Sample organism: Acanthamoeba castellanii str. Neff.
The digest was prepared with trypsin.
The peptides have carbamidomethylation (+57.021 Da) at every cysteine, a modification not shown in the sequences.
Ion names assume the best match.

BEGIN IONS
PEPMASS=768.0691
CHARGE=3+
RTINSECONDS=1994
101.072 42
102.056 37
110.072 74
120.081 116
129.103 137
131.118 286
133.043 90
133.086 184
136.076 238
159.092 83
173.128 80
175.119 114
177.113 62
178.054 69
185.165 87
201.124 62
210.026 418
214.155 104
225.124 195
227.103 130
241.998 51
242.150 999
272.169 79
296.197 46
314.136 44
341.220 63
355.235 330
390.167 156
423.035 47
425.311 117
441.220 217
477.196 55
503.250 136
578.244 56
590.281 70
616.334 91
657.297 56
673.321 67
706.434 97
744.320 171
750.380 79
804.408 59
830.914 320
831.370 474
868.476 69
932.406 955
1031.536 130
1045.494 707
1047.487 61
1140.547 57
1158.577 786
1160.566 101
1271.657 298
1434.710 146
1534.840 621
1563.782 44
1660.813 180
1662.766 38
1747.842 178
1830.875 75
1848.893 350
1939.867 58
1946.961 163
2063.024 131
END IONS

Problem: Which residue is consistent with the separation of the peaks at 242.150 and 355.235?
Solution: Delta = 113.085; match: leucine or isoleucine (L/I) (residue mass 113.084).

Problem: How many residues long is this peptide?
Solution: Its length is 20 residues.

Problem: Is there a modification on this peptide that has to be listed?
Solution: None to report.

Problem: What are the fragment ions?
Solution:
175.119,y1 +R
441.220,y3 +HE
657.297,y5 +TD
744.320,y6 +S
831.370,y7 +S
932.406,y8 +T
1045.494,y9 +L
1158.577,y10 +L
1271.657,y11 +I
1434.710,y12 +Y
1563.782,y13 +E
1660.813,y14 +P
830.914,y14²⁺
1747.842,y15 +S
1848.893,y16 +T
242.150,b2 +IQ
355.235,b3 +L
868.476,b8
1031.536,b9 +Y
1140.547,y10-H2O
1830.875,y16-H2O
225.124,b2-NH3
214.155,a2
173.128,int(VT-CO)
201.124,int(VT)
227.103,int(PE)
314.136,int(SPE)
341.220,int(QLV)
390.167,int(PEY)
477.196,int(SPEY)
503.250,int(PEYI)
616.334,int(PEYIL)
101.072,Q immonium
102.056,E immonium
110.072,H immonium
136.076,Y immonium

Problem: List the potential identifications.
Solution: IQLVTSPEYILLTSSTDHER (confidence 99%)

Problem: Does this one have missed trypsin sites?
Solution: No, none.

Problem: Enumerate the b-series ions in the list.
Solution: b2, b3, b8 and b9.

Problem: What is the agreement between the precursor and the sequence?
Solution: The deviation from the calculated m/z of 768.0690 is +0.1 ppm.